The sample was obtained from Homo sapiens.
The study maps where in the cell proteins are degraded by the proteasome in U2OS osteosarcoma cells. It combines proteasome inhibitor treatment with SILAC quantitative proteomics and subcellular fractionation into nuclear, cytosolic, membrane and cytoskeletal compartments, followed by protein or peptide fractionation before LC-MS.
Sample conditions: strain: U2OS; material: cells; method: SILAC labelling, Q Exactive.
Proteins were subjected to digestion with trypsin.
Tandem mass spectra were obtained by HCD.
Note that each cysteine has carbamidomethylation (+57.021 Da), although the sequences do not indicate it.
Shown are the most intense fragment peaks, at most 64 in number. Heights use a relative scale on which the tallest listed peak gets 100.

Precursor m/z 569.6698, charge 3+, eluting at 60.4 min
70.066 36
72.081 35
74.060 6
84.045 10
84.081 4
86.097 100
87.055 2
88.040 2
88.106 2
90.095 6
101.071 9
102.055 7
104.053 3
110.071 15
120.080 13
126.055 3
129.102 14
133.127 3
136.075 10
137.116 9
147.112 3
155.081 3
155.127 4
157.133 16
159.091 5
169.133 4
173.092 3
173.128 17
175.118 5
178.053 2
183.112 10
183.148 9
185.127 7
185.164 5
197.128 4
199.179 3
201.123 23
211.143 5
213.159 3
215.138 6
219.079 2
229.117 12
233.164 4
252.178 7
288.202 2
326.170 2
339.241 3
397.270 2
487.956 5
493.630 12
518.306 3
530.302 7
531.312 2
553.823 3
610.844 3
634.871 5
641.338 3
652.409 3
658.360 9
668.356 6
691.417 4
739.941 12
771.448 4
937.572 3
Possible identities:
#1 LDPLKLQQLQNQIR [high, 99%]
Modifications: none; Calculated mass: 1705.9839 Da; Cleavages seen: 8 of 13; Organism: Homo sapiens; Neutral mass: 1705.988 Da
Explained peaks:
70.066 36 P immonium
72.081 35 n/a
74.060 6 n/a
84.045 10 Q-NH3 immonium
84.081 4 K-NH3 immonium
86.097 100 L/I immonium
87.055 2 N immonium
88.040 2 D immonium
88.106 2 n/a
90.095 6 n/a
101.071 9 Q immonium
102.055 7 n/a
104.053 3 n/a
110.071 15 n/a
120.080 13 n/a
126.055 3 n/a
129.102 14 n/a
133.127 3 n/a
136.075 10 n/a
137.116 9 n/a
147.112 3 n/a
155.081 3 n/a
155.127 4 n/a
157.133 16 n/a
159.091 5 n/a
169.133 4 n/a
173.092 3 n/a
173.128 17 n/a
175.118 5 y1
178.053 2 n/a
183.112 10 n/a
183.148 9 PL-CO internal
185.127 7 n/a
185.164 5 n/a
197.128 4 n/a
199.179 3 n/a
201.123 23 a2
211.143 5 PL internal
213.159 3 n/a
215.138 6 n/a
219.079 2 n/a
229.117 12 b2
233.164 4 n/a
252.178 7 n/a
288.202 2 y2
326.170 2 b3
339.241 3 n/a
397.270 2 n/a
487.956 5 n/a
493.630 12 y12 3+
518.306 3 n/a
530.302 7 y4
531.312 2 n/a
553.823 3 n/a
610.844 3 n/a
634.871 5 y10 2+
641.338 3 y5-NH3
652.409 3 n/a
658.360 9 y5
668.356 6 n/a
691.417 4 y11 2+
739.941 12 y12 2+
771.448 4 y6
937.572 3 n/a